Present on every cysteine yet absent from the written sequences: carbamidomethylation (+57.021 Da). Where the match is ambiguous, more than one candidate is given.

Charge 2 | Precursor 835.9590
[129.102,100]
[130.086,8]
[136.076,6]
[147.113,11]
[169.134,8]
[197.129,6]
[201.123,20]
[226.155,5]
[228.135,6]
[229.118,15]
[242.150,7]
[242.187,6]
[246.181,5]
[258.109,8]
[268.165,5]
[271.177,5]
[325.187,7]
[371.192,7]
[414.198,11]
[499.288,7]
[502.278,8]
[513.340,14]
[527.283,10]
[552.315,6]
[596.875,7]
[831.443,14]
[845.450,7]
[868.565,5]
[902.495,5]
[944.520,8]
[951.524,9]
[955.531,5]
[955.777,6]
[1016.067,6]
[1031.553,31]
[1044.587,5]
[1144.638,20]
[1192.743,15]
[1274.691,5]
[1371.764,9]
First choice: DLAGGLISLSELHAFK
Estimated confidence: almost certain, 99%
PTMs: none
Chemical formula: C76H123N19O23
Theoretical neutral mass: 1669.9039 Da
Precursor error: -0.3 ppm
Explained intensity: 64%
Bond coverage: 9 of 15
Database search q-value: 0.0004
Protein match: Globin domain-containing protein (LOC127357144, A0A8P4KR17)
Specificity: one end was not made by the enzyme
Order taken from the database: D1-L2, S10-L12, H13-F15
Fragment assignments: {"147.113": "y1 +K", "502.278": "y4 +HAF", "831.443": "y7 +SEL", "944.520": "y8 +L", "1031.553": "y9 +S", "1144.638": "y10 +I", "1371.764": "y13 +GGL", "229.118": "b2 +DL", "414.198": "b5 +AGG", "527.283": "b6 +L", "129.102": "y1-H2O", "130.086": "y1-NH3", "201.123": "a2", "499.288": "a6", "228.135": "internal GGL", "242.150": "internal LAG"}

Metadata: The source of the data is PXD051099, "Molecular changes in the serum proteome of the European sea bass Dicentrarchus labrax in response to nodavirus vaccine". The sample was taken from Dicentrarchus labrax. Sample conditions: material: blood serum. Cleaved with trypsin. Analysis was carried out on Orbitrap Exploris 480.